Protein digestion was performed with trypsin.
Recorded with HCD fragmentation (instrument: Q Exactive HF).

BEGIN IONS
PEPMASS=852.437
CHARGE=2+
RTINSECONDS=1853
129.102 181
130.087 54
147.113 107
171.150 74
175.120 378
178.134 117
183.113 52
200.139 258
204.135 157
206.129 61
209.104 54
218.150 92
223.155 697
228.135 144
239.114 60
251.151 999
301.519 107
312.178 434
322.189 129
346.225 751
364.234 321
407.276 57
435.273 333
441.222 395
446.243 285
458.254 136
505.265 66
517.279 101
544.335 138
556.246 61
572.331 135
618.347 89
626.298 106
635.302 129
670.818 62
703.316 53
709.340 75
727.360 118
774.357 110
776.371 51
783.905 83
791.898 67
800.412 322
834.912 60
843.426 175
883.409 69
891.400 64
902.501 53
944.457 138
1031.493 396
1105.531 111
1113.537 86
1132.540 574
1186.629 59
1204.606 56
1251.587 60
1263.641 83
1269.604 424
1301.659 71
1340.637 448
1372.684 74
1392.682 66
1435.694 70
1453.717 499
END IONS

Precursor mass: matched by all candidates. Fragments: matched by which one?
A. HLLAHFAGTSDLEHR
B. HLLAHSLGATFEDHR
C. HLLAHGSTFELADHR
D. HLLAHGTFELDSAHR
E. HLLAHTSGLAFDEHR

E fits best.

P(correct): 99%
Ions assigned:
ion	m/z
y1	175.120
internal-AH	209.104
a2	223.155
internal-HT	239.114
b2	251.151
y2	312.178
internal-LAH	322.189
b3-18	346.225
b3	364.234
a4	407.276
b4	435.273
y3	441.222
a5	544.335
y4	556.246
b5	572.331
y11-18^2	626.298
y11^2	635.302
y12^2	670.818
y5	703.316
y13^2	727.360
y6	774.357
y14^2	783.905
prec-18^2	843.426
y8	944.457
y9	1031.493
y10	1132.540
y11-18	1251.587
b12	1263.641
y11	1269.604
y12	1340.637
b13	1392.682
y13-18	1435.694
y13	1453.717